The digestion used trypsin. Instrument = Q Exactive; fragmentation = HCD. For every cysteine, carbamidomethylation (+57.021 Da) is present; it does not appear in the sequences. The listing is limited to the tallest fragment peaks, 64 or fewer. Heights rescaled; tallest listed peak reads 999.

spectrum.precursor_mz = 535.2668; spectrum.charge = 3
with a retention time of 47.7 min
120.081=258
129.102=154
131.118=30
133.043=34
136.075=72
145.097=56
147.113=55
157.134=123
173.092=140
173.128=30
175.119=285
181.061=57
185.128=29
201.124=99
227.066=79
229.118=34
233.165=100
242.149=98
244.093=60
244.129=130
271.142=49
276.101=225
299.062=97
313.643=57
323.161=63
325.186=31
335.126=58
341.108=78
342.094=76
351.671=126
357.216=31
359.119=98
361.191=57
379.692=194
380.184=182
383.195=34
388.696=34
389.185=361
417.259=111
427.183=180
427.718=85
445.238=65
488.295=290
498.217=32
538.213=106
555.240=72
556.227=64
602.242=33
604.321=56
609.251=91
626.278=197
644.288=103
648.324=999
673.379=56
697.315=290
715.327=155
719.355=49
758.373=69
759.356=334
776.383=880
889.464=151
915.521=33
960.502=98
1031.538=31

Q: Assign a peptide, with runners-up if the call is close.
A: QDDITAAIQCAK[+114.0429]R (confidence 0.99)

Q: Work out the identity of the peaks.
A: 133.043 (imm. C(cam)), 145.097 (int(TA-CO)), 157.134 (int(AI-CO)), 173.092 (int(TA)), 175.119 (y1), 185.128 (int(AI)), 201.124 (int(DI-CO)), 227.066 (b2-NH3), 229.118 (int(DI)), 242.149 (int(IQ)), 244.093 (b2), 244.129 (int(TAA)), 341.108 (b3-H2O), 342.094 (b3-NH3), 357.216 (int(ITAA)), 359.119 (b3), 380.184 (y5-NH3++), 388.696 (y5++), 417.259 (y2), 445.238 (y6++), 488.295 (y3), 555.240 (b5-H2O), 556.227 (b5-NH3), 626.278 (b6-H2O), 644.288 (b6), 648.324 (y4), 697.315 (b7-H2O), 715.327 (b7), 759.356 (y5-NH3), 776.383 (y5), 889.464 (y6), 960.502 (y7), 1031.538 (y8)

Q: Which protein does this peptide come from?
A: Lysozyme C-1 (Lyz1, P17897), residues 104 to 116; number of other genes with the same peptide: 1.

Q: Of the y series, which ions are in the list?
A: y1, y2, y3, y4, y5, y6, y7 and y8.

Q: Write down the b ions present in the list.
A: b2, b3, b6 and b7.

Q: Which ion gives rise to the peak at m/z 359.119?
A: That peak, m/z 359.119, is b3: the first 3 residues (QDD), charge 1+.